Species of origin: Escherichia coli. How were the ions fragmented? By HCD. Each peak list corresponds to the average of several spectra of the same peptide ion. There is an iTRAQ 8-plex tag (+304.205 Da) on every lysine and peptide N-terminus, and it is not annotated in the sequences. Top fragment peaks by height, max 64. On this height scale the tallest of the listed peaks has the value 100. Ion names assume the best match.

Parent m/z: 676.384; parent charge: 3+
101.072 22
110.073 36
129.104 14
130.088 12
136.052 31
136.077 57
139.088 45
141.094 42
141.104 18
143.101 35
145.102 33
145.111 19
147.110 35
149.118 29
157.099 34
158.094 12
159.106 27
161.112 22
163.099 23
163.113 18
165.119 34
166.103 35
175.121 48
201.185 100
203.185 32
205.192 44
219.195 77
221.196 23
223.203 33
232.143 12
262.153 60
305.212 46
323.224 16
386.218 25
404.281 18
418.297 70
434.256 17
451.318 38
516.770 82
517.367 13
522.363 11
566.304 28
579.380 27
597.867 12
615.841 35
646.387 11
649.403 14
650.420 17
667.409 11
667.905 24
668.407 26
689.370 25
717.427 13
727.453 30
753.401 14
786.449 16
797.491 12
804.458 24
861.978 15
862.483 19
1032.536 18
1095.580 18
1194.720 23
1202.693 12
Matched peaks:
ion	m/z
intact tag	305.21
b1	434.26
y1	451.32
b6++	516.77
y2	522.36
b7++	566.30
y3	579.38
b8++	615.84
y4	650.42
b9++	689.37
b11++	753.40
y5	797.49
b6	1032.54
Possible peptides:
1. EERPTDVVFAGAK (very high)
Mods: only the fixed ones; Chemical formula: C76[13C]14H147N23[15N]2O27; Theoretical neutral mass: 2026.1309 Da; Intensity explained: 20%; Bonds covered: 8 of 12; Protein's organism: Escherichia coli